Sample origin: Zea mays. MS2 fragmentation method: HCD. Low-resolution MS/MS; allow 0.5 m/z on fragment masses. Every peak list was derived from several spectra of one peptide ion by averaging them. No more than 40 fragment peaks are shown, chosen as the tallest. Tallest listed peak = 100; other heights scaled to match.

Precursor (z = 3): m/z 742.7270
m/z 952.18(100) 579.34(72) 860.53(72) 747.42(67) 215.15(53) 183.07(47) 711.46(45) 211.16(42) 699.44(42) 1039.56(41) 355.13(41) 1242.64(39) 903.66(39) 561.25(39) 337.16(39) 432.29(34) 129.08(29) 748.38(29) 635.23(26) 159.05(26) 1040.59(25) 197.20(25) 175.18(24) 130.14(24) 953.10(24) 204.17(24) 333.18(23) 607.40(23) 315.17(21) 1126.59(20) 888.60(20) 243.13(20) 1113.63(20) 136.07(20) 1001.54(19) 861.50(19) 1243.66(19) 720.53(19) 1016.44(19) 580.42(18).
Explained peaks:
175.18: y1 +R
699.44: y6
1039.56: y9 +PNE
1126.59: y10 +S
903.66: y16 2+
952.18: y17 2+ +P
635.23: y17 3+
211.16: b2 +LP
720.53: b7
183.07: a2
159.05: Imm-W
1040.59: y9 13C
Assignment: LPLPPTTGHWSPNEPNTVLR (strong)
Mods: none
Elemental formula: C101H156N28O29
Monoisotopic mass: 2225.1593 Da
Explained intensity: 34%
Order not shown by the fragments: L1-P2, P5-T7, G8-W10, P12-E14, P15-L19